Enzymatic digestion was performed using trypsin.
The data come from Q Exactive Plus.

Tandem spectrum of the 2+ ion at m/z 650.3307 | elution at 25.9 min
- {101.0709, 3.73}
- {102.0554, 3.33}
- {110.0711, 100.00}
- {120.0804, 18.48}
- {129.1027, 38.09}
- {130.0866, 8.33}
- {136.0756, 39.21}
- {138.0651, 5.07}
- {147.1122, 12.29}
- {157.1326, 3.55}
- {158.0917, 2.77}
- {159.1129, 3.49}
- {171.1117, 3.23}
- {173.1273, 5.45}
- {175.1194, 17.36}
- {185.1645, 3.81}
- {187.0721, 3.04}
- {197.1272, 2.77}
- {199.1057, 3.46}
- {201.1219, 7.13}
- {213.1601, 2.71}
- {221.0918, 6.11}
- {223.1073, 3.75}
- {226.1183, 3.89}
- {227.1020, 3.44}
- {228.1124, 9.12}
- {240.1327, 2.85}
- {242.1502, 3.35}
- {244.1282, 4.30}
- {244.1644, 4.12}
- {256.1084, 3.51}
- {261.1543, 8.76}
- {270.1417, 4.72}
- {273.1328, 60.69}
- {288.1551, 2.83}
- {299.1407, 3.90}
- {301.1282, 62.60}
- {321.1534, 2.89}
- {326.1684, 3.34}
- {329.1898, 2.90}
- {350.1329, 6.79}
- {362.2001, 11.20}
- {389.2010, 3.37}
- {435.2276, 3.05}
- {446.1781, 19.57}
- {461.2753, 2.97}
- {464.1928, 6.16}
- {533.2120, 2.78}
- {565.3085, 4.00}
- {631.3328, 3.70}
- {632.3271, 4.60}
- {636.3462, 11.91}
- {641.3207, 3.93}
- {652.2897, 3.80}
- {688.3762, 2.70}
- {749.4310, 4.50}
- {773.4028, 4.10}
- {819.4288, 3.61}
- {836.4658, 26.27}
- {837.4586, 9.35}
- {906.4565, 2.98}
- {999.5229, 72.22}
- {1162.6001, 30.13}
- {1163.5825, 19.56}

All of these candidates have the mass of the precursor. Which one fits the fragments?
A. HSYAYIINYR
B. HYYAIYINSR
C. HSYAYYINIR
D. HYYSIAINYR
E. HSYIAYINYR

D (HYYSIAINYR). Matches (b and y ions) = 3 for A, 6 for B, 2 for C, 9 for D and 3 for E.

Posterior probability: 0.99
Peak identities:
110.0711,H immonium
136.0756,Y immonium
158.0917,y1-NH3
173.1273,internal SI-CO
175.1194,y1
201.1219,internal SI
273.1328,a2
301.1282,b2
321.1534,y2-NH3
446.1781,b3-H2O
464.1928,b3
533.2120,b4-H2O
565.3085,y4
636.3462,y5
641.3207,p-H2O 2+
749.4310,y6
819.4288,y7-NH3
836.4658,y7
999.5229,y8
1162.6001,y9